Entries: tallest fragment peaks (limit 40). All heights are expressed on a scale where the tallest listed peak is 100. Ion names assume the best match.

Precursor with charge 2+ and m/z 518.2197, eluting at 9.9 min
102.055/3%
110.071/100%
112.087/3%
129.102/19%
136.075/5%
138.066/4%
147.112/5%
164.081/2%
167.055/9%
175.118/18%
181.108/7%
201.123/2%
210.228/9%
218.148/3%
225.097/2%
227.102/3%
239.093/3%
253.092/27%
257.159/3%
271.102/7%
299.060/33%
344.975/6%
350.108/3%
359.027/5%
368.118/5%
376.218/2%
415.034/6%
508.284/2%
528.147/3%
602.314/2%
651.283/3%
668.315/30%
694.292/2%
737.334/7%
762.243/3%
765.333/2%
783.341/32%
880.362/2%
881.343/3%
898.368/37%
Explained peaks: 175.118 (y1), 508.284 (y4), 668.315 (y5), 783.341 (y6), 898.368 (y7), 253.092 (b2), 368.118 (b3), 528.147 (b4), 762.243 (b6), 257.159 (y2-NH3), 651.283 (y5-NH3), 880.362 (y7-H2O), 881.343 (y7-NH3), 350.108 (b3-H2O), 225.097 (a2), 110.071 (immonium H), 112.087 (immonium R-NH3), 136.075 (immonium Y)
Proposed peptide: HDN(deam)C(cam)YAVR [99%]
Bond coverage: 6 of 7
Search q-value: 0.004
Measured neutral mass: 1034.425 Da
Stretches of unproven order: Y5-A6

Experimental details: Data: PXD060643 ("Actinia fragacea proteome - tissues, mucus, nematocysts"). Taxonomy: Actinia fragacea. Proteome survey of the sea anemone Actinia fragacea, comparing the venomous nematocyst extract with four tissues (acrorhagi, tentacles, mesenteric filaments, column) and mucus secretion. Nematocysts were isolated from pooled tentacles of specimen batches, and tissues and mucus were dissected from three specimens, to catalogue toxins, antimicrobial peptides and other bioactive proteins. Protease: trypsin. Instrument: Q Exactive HF.